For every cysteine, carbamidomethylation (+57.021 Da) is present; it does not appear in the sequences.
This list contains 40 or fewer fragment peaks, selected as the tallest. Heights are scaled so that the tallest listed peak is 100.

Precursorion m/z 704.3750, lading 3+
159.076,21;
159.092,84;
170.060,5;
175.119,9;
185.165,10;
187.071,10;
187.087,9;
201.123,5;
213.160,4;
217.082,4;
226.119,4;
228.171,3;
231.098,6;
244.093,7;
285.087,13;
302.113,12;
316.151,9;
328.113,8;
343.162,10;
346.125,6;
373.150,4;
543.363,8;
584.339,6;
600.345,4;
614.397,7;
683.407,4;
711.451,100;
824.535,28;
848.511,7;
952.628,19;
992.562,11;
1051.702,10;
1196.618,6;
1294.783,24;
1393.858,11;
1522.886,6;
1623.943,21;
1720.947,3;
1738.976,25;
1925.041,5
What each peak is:
y1 +R	175.119
y5	543.363
y6 +A	614.397
y7 +P	711.451
y8 +L	824.535
y9 +K	952.628
y10 +V	1051.702
y13 +GGE	1294.783
y14 +V	1393.858
y15 +E	1522.886
y16 +T	1623.943
y17 +D	1738.976
y18 +W	1925.041
b2 +DA	187.071
b3 +W	373.150
y17-H2O	1720.947
a2	159.076
VL-CO internal	185.165
VL internal	213.160
DT internal	217.082
PAG internal	226.119
VK internal	228.171
TE internal	231.098
GGE internal	244.093
WD internal	302.113
DTE-H2O internal	328.113
EVGG internal	343.162
DTE internal	346.125
Imm-W	159.092
Peptide matches: {"DAWDTEVGGEVKLPAGVVLR": "99%"}
Calculated monoisotopic mass: 2110.1059 Da
Intensity explained: 86%
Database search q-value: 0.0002
Precursor neutral mass: 2110.103 Da
Order not fixed by the main ion series: D1-A2, G8-E10, G16-L19

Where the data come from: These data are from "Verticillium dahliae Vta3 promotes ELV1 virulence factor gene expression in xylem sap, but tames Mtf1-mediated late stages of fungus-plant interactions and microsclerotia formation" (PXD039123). Sampled organism(s): Verticillium dahliae JR2. Recorded for this sample: strain: JR2; material: mycelium; medium: potato dextrose medium; time: 5 days growth; extract: GFP-Trap pull-down eluate. Proteins were digested with trypsin. Instrument: Q Exactive HF. Note that fragments of known charge are reported as if singly charged.